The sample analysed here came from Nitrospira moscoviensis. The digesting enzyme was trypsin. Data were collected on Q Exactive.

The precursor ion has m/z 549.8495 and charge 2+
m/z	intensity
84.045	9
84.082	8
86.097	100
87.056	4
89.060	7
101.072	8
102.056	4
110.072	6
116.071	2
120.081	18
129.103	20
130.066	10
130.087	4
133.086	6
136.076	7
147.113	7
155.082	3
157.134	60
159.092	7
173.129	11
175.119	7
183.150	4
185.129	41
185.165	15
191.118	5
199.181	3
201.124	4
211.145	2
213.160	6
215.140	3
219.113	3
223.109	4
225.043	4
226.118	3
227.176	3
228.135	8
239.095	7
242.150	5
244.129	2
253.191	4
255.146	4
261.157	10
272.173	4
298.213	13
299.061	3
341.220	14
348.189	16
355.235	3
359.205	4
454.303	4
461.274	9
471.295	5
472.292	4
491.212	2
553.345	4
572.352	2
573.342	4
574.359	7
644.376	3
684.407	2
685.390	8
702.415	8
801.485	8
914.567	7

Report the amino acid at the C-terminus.
Residue: lysine (K).

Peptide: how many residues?
Peptide length = 10 residues.

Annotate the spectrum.
- y1, 147.113
- y2, 261.157
- y3, 348.189
- y4, 461.274
- y5, 574.359
- y6, 702.415
- y7, 801.485
- y8, 914.567
- b2, 185.129
- b3, 298.213
- y1-H2O, 129.103
- y1-NH3, 130.087
- y2-NH3, 244.129
- y6-H2O, 684.407
- y6-NH3, 685.390
- a2, 157.134
- LS-CO internal, 173.129
- LV-CO internal, 185.165
- IL-CO internal, 199.181
- LS internal, 201.124
- LV internal, 213.160
- IL internal, 227.176
- VQ internal, 228.135
- QL internal, 242.150
- LVQ internal, 341.220
- QLL internal, 355.235
- ILVQ internal, 454.303
- imm. Q-NH3, 84.045
- imm. K-NH3, 84.082
- imm. L/I, 86.097
- imm. N, 87.056
- imm. Q, 101.072

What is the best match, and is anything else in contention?
AILVQLLSNK (prob. 99%)

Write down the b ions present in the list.
b2 and b3.

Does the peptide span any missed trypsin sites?
No site was missed.

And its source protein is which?
Ornithine carbamoyltransferase (argF, A0A0K2G776), residues 312 to 321.